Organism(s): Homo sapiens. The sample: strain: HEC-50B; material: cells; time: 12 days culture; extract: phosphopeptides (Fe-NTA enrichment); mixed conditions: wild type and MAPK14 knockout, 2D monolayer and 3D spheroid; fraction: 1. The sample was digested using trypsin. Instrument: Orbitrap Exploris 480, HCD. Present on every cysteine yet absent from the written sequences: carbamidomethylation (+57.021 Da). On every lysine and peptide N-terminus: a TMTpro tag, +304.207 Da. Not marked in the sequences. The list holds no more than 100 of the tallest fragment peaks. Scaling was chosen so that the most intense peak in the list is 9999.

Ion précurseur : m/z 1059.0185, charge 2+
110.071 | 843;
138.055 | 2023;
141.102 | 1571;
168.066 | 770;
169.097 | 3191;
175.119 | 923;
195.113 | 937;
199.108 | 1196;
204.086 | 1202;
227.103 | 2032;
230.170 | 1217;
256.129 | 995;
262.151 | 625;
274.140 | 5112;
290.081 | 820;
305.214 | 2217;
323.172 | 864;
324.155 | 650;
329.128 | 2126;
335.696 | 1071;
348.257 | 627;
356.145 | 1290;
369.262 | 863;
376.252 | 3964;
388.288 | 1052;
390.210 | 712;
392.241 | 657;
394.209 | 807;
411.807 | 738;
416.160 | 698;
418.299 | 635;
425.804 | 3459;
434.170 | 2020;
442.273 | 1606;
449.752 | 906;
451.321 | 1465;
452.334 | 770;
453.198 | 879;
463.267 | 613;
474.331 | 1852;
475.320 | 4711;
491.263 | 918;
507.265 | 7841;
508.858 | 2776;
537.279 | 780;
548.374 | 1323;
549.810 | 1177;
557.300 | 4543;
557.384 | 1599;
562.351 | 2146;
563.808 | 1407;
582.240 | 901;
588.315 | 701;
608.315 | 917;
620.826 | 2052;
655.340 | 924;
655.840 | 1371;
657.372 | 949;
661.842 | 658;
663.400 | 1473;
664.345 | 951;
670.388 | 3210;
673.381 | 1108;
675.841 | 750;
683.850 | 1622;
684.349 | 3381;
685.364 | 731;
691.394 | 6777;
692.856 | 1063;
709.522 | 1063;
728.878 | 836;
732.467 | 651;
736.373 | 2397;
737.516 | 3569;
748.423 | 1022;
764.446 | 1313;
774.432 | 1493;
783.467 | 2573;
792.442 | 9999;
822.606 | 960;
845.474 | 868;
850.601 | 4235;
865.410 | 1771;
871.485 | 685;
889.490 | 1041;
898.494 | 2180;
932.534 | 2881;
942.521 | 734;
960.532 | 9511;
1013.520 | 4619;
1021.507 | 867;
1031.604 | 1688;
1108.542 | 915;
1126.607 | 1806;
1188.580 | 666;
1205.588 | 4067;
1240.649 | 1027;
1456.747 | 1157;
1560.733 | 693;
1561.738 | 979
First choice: HDIIDDINSGAVECPAS (90%)
Calculated mass: 2116.0067 Da
Precursor mass error: +7.4 ppm
Intensity explained: 27%
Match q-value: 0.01
Organism: Homo sapiens
Precursor neutral mass: 2116.022 Da
Specificity: one end was not made by the enzyme
Order not fixed by the main ion series: A11-E13, P15-S17
Matched peaks:
y3	274.14
y4	434.17
y15	1560.73
b1	442.27
b2	557.30
b3	670.39
b4	783.47
b5	898.49
b6	1013.52
b7	1126.61
b8	1240.65
b8++	620.83
b9++	664.35
b10++	692.86
y3-H2O	256.13
y4-H2O	416.16
b9-H2O++	655.34
b10-H2O++	683.85
b10-NH3++	684.35
int. CPA	329.13
imm H	110.07
whole tag	305.21
b9-H2O++ isotope	655.84
y15 isotope	1561.74